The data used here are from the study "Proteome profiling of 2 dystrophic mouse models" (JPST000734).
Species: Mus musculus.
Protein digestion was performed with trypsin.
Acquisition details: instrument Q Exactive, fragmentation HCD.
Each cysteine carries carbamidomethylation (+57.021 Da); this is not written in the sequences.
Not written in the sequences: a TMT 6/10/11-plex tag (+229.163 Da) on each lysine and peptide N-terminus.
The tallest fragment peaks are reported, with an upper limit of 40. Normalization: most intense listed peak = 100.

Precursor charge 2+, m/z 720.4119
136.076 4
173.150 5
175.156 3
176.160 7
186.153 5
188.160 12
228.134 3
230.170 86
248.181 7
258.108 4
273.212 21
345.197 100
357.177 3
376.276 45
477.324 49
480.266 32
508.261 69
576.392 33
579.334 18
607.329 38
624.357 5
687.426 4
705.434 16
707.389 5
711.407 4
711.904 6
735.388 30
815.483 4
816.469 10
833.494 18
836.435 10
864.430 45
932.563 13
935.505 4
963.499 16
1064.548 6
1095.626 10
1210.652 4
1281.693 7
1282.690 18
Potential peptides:
- DYVQEVTK, probability 0.99
Modified residues: only the fixed ones | Molecular formula: C59[13C]8H108N12[15N]2O20 | Calculated monoisotopic mass: 1438.8073 Da | Share of listed intensity explained: 88% | Bond coverage: 7 of 7 | Taxon: Mus musculus | Order not shown by the fragments: none
Peak assignments: {"345.197": "b1+", "230.170": "whole tag", "508.261": "b2+", "477.324": "y2+", "864.430": "b5+", "376.276": "y1+", "607.329": "b3+", "576.392": "y3+", "480.266": "a2+", "735.388": "b4+", "833.494": "y5+", "579.334": "a3+", "705.434": "y4+", "963.499": "b6+", "932.563": "y6+", "816.469": "y5-NH3+", "836.435": "a5+", "1095.626": "y7+", "1064.548": "b7+", "711.904": "parent-NH3++", "707.389": "a4+", "935.505": "a6+", "815.483": "y5-H2O+", "258.108": "internal QE", "136.076": "Imm-Y", "711.407": "parent-H2O++", "687.426": "y4-H2O+", "228.134": "internal VQ", "357.177": "internal VQE"}